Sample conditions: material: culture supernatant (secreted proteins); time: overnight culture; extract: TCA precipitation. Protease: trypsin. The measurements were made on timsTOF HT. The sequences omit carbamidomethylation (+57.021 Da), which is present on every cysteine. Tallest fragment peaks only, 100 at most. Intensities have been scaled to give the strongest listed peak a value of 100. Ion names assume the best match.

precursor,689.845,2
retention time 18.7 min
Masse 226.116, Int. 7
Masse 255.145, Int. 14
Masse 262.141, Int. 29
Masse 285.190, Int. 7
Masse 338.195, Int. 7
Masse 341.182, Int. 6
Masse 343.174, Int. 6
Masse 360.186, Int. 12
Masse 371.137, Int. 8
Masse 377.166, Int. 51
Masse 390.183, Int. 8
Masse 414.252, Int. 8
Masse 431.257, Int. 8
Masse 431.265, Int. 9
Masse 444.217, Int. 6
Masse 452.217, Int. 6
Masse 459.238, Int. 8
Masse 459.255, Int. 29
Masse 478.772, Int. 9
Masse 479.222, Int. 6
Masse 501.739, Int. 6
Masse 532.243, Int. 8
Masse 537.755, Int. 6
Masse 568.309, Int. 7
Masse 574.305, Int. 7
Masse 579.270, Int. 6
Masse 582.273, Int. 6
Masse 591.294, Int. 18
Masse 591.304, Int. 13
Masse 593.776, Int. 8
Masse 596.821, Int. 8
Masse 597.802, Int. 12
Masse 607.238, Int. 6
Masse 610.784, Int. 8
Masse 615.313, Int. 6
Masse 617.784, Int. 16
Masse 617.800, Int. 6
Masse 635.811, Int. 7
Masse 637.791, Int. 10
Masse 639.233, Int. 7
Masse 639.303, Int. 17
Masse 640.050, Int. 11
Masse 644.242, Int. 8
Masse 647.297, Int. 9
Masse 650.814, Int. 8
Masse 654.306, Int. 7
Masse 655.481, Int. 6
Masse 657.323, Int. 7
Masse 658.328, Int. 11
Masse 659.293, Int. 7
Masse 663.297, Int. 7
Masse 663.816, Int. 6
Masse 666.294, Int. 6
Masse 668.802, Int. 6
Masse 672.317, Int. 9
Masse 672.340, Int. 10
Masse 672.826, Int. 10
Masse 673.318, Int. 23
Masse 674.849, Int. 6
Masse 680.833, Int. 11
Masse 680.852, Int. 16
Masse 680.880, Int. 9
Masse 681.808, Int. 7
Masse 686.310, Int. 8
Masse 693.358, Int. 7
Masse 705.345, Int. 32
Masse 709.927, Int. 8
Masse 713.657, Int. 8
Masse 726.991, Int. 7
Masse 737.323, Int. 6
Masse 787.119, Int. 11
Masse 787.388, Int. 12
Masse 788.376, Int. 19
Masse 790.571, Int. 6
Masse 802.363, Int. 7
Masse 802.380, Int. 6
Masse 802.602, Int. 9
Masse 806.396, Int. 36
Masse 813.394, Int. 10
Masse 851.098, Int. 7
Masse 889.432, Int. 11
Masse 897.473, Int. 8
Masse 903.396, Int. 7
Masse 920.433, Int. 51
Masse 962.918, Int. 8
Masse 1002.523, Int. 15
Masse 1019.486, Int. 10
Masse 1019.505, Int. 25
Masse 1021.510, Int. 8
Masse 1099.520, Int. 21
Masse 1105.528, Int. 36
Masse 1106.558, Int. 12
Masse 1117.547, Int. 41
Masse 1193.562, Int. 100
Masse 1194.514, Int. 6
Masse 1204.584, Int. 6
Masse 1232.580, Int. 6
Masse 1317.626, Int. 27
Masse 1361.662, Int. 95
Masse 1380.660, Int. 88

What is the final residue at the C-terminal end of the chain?
K = lysine.

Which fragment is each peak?
1193.562 is y11; 920.433 is y8; 377.166 is y3; 1117.547 is b11; 806.396 is y7; 705.345 is y6; 459.255 is b5; 262.141 is y2; 1019.505 is y9; 1099.520 is b11-H2O; 788.376 is b8; 591.294 is y5; 1002.523 is b10; 255.145 is b3-H2O; 360.186 is b4; 680.833 is p-H2O++; 889.432 is b9; 657.323 is b7-NH3; 903.396 is y8-NH3; 1204.584 is a12; 1232.580 is b12; 501.739 is y9-NH3++

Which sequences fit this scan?
GKSSVNTNTLDDK
Est. probability: 0.99

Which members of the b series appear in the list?
b4, b5, b8, b9, b10, b11 and b12.

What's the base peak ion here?
You are looking at y11 at m/z 1193.562, which corresponds to the last 11 residues (SSVNTNTLDDK), charge 1+.

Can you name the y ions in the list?
y2, y3, y5, y6, y7, y8, y9 and y11.